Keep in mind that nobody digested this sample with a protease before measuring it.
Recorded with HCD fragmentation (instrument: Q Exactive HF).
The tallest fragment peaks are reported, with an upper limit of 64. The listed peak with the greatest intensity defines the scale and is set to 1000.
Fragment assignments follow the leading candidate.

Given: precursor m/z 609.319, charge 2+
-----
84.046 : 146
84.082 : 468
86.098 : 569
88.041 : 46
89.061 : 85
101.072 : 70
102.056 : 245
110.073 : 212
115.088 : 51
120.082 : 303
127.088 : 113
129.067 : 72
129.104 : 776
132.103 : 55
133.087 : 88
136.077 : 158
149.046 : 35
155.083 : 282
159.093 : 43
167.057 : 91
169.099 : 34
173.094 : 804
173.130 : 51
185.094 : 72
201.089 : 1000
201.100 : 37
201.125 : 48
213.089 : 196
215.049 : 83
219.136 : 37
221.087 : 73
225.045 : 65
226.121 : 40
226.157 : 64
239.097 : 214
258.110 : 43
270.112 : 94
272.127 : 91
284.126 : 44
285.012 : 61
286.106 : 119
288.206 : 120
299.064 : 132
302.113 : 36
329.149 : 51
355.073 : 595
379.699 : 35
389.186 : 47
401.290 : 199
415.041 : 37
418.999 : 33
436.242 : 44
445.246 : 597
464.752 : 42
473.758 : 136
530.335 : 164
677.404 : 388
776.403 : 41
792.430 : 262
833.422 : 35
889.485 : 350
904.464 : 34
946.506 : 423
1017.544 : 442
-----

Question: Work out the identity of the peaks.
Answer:
132.103  y(1)
288.206  y(2)
401.290  y(3)
530.335  y(4)
677.404  y(5)
792.430  y(6)
889.485  y(7)
445.246  y(7)^2
946.506  y(8)
473.758  y(8)^2
1017.544  y(9)
201.089  b(2)
272.127  b(3)
329.149  b(4)
436.242  y(7)-H2O^2
464.752  y(8)-H2O^2
173.094  a(2)
101.072  internal-AG-CO
127.088  internal-GP-CO
129.067  internal-AG
155.083  internal-GP
185.094  internal-PD-CO
213.089  internal-PD
226.121  internal-AGP
258.110  internal-EAG
270.112  internal-GPD
84.046  immonium E-H2O
86.098  immonium L/I
88.041  immonium D
102.056  immonium E
120.082  immonium F

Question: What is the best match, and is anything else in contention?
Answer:
1. AEAGPDFELRL 99%

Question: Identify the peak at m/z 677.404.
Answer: The peak at m/z 677.404 is assigned to y(5), which represents the last 5 residues (FELRL), charge 1+.